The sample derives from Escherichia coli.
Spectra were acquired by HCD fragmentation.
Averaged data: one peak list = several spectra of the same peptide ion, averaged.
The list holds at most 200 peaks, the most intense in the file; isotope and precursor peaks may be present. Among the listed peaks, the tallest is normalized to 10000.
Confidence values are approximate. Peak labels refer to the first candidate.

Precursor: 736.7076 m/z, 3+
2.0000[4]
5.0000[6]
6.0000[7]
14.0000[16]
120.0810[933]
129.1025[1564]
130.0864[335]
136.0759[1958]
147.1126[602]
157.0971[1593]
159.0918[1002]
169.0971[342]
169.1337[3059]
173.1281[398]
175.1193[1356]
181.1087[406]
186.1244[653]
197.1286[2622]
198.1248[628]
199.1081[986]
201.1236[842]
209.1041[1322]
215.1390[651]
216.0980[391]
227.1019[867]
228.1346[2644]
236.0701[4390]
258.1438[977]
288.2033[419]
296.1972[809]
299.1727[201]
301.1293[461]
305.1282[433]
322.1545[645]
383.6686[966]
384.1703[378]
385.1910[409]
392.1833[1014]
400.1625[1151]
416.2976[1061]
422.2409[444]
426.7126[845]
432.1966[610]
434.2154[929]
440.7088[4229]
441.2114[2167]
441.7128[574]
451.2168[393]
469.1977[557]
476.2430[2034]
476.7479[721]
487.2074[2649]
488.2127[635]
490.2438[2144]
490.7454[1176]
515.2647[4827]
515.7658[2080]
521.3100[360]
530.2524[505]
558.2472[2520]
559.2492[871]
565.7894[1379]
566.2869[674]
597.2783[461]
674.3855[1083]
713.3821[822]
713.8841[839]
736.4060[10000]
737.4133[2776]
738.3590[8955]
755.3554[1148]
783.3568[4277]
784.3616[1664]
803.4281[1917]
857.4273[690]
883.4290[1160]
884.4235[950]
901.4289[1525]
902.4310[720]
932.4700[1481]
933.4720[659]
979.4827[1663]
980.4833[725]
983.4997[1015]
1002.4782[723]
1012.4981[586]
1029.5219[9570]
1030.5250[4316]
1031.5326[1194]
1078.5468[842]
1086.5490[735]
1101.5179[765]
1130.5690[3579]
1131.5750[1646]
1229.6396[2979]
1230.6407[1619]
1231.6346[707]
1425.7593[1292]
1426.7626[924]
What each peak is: y1 = 147.11, y3 = 416.30, y5 = 674.39, y6 = 803.43, y7 = 932.47, y8 = 1029.52, y8^2 = 515.26, y9 = 1130.57, y9^2 = 565.79, y10 = 1229.64, y12 = 1425.76, y12^2 = 713.38, b3 = 487.21, b4 = 558.25, b6 = 783.36, b6^2 = 392.18, b7^2 = 440.71, b8 = 979.48, b8^2 = 490.24, b9 = 1078.55, y1-18 = 129.10, y1-17 = 130.09, y8-17 = 1012.50, b3-18 = 469.20, b6-17^2 = 383.67, b7-17^2 = 432.20, a2 = 322.15, a4 = 530.25, a6 = 755.36, int. AP = 169.10, int. PV-28 = 169.13, int. VT-28 = 173.13, int. HA-28 = 181.11, int. PV = 197.13, int. TP = 199.11, int. VT = 201.12, int. HA = 209.10, int. PE = 227.10, int. PVV = 296.20, int. YH = 301.13, int. PQPV = 422.24, int. HAPQ = 434.22, int. PQPVV = 521.31, immonium Y = 136.08, immonium W = 159.09, b6-17^2 M+1 = 384.17, b7^2 M+1 = 441.21, b7^2 M+2 = 441.71, b3 M+1 = 488.21, b8^2 M+1 = 490.75, y8^2 M+1 = 515.77, b4 M+1 = 559.25, y9^2 M+1 = 566.29, y12^2 M+1 = 713.88, b6 M+1 = 784.36, y7 M+1 = 933.47, b8 M+1 = 980.48, y8 M+1 = 1030.53, y8 M+2 = 1031.53, y9 M+1 = 1131.58, y10 M+1 = 1230.64, y10 M+2 = 1231.63, y12 M+1 = 1426.76
Putative peptide: WYHAPQPVVTPEEEELRK - near certain, 99%
Molecular formula: C101H150N26O30
Theoretical neutral mass: 2207.1011 Da
Backbone bonds with an ion: 12 of 17
Protein match: Pyruvate dehydrogenase [ubiquinone] (poxB, P07003)
Species: Escherichia coli
Order not fixed by the main ion series: W1-H3, P5-Q6, L16-R17